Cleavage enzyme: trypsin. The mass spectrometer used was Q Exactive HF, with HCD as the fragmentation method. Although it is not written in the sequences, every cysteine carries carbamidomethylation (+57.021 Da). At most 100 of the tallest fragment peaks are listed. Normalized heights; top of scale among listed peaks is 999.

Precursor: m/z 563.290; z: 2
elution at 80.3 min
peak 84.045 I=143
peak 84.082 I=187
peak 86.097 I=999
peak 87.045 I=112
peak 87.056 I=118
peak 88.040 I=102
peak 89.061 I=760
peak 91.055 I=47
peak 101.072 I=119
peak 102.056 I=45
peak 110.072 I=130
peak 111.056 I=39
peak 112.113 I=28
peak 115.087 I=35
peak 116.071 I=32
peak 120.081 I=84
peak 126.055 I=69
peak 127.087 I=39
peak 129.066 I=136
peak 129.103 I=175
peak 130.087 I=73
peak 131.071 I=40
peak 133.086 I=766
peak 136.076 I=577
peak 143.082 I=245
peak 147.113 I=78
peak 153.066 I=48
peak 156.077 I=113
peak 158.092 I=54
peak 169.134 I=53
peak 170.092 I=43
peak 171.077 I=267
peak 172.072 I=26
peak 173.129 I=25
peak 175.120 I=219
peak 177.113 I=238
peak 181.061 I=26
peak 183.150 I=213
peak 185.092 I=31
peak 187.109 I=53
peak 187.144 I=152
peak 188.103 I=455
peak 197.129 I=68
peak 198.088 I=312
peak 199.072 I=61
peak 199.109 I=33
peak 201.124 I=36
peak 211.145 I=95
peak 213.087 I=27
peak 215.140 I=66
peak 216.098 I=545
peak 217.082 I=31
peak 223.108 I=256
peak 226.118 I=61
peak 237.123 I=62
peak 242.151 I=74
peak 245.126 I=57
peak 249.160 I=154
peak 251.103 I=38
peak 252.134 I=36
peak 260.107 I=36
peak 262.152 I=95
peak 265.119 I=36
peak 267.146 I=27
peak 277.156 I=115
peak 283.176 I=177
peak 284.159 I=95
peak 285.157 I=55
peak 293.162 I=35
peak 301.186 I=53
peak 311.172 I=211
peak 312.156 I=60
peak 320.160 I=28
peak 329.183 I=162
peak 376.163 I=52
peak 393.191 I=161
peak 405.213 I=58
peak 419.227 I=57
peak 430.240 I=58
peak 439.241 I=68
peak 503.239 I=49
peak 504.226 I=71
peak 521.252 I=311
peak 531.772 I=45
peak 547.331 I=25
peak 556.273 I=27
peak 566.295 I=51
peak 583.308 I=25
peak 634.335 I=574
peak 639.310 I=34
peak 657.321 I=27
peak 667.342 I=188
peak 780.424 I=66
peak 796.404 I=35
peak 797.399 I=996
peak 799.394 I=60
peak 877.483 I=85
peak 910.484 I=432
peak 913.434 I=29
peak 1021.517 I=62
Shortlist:
1) NTLYLQMSR [almost certain]
Modified residues: none
Calculated mass: 1124.5648 Da
Matched intensity: 54%
Measured neutral mass: 1124.565 Da
Matched peaks: y1 +R (175.120), y2 +S (262.152), y3 +M (393.191), y4 +Q (521.252), y5 +L (634.335), y6 +Y (797.399), y7 +L (910.484), b2 +NT (216.098), b3 +L (329.183), y1-17 (158.092), y2-17 (245.126), y3-17 (376.163), y4-18 (503.239), y4-17 (504.226), b2-18 (198.088), b2-17 (199.072), b3-18 (311.172), b3-17 (312.156), a1 (87.056), a2 (188.103), a3 (301.186), internal TL-28 (187.144), internal TL-18 (197.129), internal TL (215.140), internal LQ (242.151), internal LY-28 (249.160), internal QM (260.107), internal LY (277.156), internal YLQ (405.213), immonium Q-17 (84.045), immonium L/I (86.097), immonium Q (101.072), immonium Y (136.076)